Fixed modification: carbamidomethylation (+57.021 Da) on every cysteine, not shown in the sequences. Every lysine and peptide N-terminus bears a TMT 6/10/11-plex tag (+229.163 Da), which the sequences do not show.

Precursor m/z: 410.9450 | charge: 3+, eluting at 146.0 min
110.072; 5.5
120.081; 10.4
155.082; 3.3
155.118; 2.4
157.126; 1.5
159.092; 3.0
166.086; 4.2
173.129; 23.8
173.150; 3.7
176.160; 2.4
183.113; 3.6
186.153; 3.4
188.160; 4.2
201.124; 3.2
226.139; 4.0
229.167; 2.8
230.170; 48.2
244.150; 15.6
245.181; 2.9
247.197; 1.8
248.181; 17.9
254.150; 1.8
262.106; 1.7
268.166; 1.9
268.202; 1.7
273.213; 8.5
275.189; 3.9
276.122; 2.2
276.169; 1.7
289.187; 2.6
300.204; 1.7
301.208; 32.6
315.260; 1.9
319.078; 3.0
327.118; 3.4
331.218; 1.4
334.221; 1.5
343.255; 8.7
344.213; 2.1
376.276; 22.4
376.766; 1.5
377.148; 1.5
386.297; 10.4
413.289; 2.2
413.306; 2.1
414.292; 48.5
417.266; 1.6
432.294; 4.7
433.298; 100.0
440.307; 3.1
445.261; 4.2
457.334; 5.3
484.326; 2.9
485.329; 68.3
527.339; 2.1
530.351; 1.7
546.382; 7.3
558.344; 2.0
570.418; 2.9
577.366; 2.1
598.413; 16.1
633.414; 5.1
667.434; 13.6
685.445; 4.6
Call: AIALSLGK
Match probability: 99%
Other candidates: none
Elemental formula: C51[13C]8H105N11[15N]2O14
Theoretical neutral mass: 1229.8113 Da
Precursor error: +1.5 ppm
Matched intensity: 72%
Bonds covered: 7 of 7
Residues the ladder does not order: none
Peak identities: {"433.30": "y2", "485.33": "b3", "414.29": "b2", "230.17": "tag ion", "301.21": "b1", "173.13": "LS-CO internal", "376.28": "y1", "598.41": "b4", "667.43": "b5-H2O", "386.30": "a2", "273.21": "a1", "546.38": "y3", "457.33": "a3", "633.41": "y4", "685.45": "b5", "183.11": "LS-H2O internal", "201.12": "LS internal", "570.42": "a4"}

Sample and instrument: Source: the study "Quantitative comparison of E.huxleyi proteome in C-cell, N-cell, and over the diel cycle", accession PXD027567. Source species: Emiliania huxleyi. Enzymatic digestion was performed using trypsin. The instrument was Q Exactive HF, and the fragmentation method was HCD.